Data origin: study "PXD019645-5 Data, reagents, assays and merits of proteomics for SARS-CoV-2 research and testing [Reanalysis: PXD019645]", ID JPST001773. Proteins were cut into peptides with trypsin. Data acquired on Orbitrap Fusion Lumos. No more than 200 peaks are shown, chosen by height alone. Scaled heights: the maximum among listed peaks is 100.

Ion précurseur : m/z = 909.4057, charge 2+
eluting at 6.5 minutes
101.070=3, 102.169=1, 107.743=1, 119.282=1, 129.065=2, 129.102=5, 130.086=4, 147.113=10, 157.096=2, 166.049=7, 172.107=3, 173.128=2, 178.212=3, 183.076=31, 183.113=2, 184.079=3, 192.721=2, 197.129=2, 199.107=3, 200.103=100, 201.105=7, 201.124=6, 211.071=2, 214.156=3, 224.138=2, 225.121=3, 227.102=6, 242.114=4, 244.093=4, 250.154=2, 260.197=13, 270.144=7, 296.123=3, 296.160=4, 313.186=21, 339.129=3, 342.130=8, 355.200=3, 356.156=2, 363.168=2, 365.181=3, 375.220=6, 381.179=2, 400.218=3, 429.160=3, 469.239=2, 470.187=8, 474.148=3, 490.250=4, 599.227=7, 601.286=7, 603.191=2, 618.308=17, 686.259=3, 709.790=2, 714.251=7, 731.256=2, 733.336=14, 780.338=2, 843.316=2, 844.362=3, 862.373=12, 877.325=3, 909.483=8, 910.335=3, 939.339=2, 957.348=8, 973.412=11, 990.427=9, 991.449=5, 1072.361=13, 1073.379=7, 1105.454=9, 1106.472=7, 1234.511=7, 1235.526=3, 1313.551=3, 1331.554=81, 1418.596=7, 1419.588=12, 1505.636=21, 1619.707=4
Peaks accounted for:
- 200.10: b2
- 1331.55: y11
- 183.08: b2-NH3
- 1505.64: y13
- 313.19: b3
- 618.31: y5
- 733.34: y6
- 260.20: y2
- 862.37: y7
- 1419.59: y12 M+1
- 973.41: y8-NH3
- 147.11: y1
- 1105.45: y9
- 990.43: y8
- 342.13: int(PED)
- 470.19: int(PEDQ)
- 1418.60: y12
- 601.29: y5-NH3
- 201.11: b2 M+1
- 599.23: int(PEDQE)
- 1234.51: y10
- 714.25: int(PEDQED)
- 227.10: int(PE)
- 201.12: int(LS)
- 375.22: y3
- 129.10: y1-H2O
- 130.09: y1-NH3
- 244.09: int(DQ)
- 296.16: b3-NH3
- 490.25: y4
- 199.11: int(PE-CO)
- 172.11: a2
- 474.15: int(DQDD)
- 844.36: y7-H2O
- 101.07: Q immonium
- 429.16: int(SPED)
- 184.08: b2-NH3 M+1
- 400.22: b4
- 1313.55: y11-H2O
- 469.24: b5-H2O
- 709.79: y12^2
- 173.13: int(LS-CO)
- 183.11: int(LS-H2O)
Possible sequences:
1. AQLSSPEDQEDQDDIK, probability 99%
Formula: C73H116N20O34
Calculated monoisotopic mass: 1816.7963 Da
Explained intensity: 78%
Cleavages seen: 14 of 15
Observed mass: 1816.797 Da